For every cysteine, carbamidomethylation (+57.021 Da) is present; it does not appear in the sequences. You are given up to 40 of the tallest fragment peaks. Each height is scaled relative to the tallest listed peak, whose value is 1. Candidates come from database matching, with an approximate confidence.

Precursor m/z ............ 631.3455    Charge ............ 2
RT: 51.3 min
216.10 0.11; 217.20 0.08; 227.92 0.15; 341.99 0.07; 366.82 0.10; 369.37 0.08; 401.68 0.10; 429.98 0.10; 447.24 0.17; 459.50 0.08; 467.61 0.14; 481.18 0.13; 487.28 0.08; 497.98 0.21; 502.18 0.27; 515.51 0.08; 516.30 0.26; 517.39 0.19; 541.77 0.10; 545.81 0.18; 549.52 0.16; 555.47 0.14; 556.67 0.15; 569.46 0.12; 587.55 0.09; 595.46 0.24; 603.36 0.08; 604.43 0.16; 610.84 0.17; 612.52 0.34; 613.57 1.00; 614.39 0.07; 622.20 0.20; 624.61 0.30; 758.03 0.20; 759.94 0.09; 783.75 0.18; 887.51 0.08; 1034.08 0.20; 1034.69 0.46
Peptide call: NLFEELDLLR (prob. 99%)
Chemical formula: C57H92N14O18
Share of listed intensity explained: 19%
Observed mass: 1260.676 Da
Order taken from the database: N1-L2, E5-L6, D7-R10
Ions assigned: 1034.69: y8; 516.30: y4; 622.20: precursor-18^2; 758.03: y6; 227.92: b2; 887.51: y7

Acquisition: Species listed for the study: Acetobacterium wieringae and Anaerotignum neopropionicum DSM 3847. Experimental condition: strain: Acetobacterium wieringae strain JM + Anaerotignum neopropionicum DSM 3847; material: cell pellet; treatment: carbon monoxide with 20 mM acetate; medium: basal medium with 1 mM formate, 0.1 g/L yeast extract, 20 mM acetate, CO/N2/CO2 (50:30:20) headspace; time: day 4; extract: SDS lysate, in-gel trypsin digest; fraction: gel slice 1. Cleavage enzyme: trypsin. Spectra were acquired by CID fragmentation; the instrument was LTQ Orbitrap. Expect fragment mass errors of up to 0.5 m/z.